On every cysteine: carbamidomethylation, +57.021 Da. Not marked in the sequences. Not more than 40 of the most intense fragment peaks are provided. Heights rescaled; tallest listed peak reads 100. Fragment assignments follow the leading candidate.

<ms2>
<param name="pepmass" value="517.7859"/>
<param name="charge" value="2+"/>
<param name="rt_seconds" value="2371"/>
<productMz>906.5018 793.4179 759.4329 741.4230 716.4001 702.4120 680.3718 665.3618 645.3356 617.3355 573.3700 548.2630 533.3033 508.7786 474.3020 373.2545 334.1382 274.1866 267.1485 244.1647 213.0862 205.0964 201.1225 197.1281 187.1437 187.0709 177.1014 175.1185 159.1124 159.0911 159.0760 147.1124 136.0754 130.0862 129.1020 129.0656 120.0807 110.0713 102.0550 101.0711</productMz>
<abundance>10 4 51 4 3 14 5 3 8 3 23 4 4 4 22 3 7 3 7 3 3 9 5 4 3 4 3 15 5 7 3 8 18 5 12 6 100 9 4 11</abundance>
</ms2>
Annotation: 175.1185 y1 +R | 274.1866 y2 +V | 373.2545 y3 +V | 474.3020 y4 +T | 573.3700 y5 +V | 702.4120 y6 +E | 759.4329 y7 +G | 906.5018 y8 +F | 129.0656 b2 +GA | 741.4230 y7-H2O | 101.0711 a2 | 508.7786 parent-H2O++ | 159.0760 int. GE-CO | 177.1014 int. FG-CO | 187.0709 int. GE | 201.1225 int. VT | 205.0964 int. FG | 334.1382 int. FGE | 102.0550 imm. E | 120.0807 imm. F
Peptide matches:
1) GAFGEVTVVR (99%)
Modified residues: none
Molecular formula: C46H75N13O14
Bond coverage: 8 of 9
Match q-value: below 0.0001
Observed mass: 1033.557 Da
Order taken from the database: G1-A2

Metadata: The sample derives from Actinia fragacea. The sample: material: nematocysts; extract: SDT buffer protein extract, trypsin digest. Digested with trypsin. The data come from Q Exactive HF.